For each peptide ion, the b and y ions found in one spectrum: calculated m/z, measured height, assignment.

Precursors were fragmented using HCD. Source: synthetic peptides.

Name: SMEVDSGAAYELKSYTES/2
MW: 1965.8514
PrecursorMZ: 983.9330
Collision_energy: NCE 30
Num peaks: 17
219.080 76 b2
336.140 9 y3
348.122 100 b3
447.191 14 b4
562.218 6 b5
714.330 40 y6
777.308 9 b8
827.415 19 y7
848.345 10 b9
956.457 20 y8
1119.520 18 y9
1190.558 18 y10
1261.595 7 y11
1318.616 7 y12
1405.648 12 y13
1468.662 4 b14
1520.675 17 y14

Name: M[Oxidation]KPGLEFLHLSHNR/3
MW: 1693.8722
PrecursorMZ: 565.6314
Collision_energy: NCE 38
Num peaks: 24
175.119 56 y1
257.130 3 y4^2
276.138 20 b2
289.162 16 y2
382.202 25 y6^2
426.221 17 y3
512.278 11 y8^2
513.253 87 y4
535.279 4 b9^2
576.799 8 y9^2
626.337 83 y5
633.341 9 y10^2
661.852 17 y11^2
672.339 6 b6
710.378 70 y12^2
763.396 100 y6
774.426 4 y13^2
819.407 4 b7
876.480 52 y7
932.491 5 b8
1023.548 29 y8
1152.591 17 y9
1265.675 3 y10
1322.696 7 y11

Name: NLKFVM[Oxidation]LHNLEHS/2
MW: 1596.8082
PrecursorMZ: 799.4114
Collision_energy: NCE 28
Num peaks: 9
228.134 35 b2
243.109 85 y2
356.229 28 b3
503.298 50 b4
685.848 89 y11^2
736.337 36 y6
746.890 85 b12^2
1095.525 50 y9
1242.594 100 y10

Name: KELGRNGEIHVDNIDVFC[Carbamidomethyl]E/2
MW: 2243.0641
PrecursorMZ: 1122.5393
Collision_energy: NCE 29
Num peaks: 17
308.091 26 y2
455.159 11 y3
617.339 16 b11^2
674.852 10 b12^2
731.873 29 b13^2
788.416 15 b14^2
845.929 100 b15^2
884.458 15 b8
895.463 77 b16^2
968.997 53 b17^2
997.543 21 b9
1049.013 25 b18^2
1058.492 17 y18^2
1134.601 20 b10
1233.670 12 b11
1247.536 10 y10
1348.697 8 b12

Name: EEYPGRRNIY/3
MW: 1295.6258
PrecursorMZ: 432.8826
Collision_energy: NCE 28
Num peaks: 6
182.081 3 y1
259.092 2 b2
389.720 13 y6^2
438.246 100 y7^2
519.778 35 y8^2
584.299 5 y9^2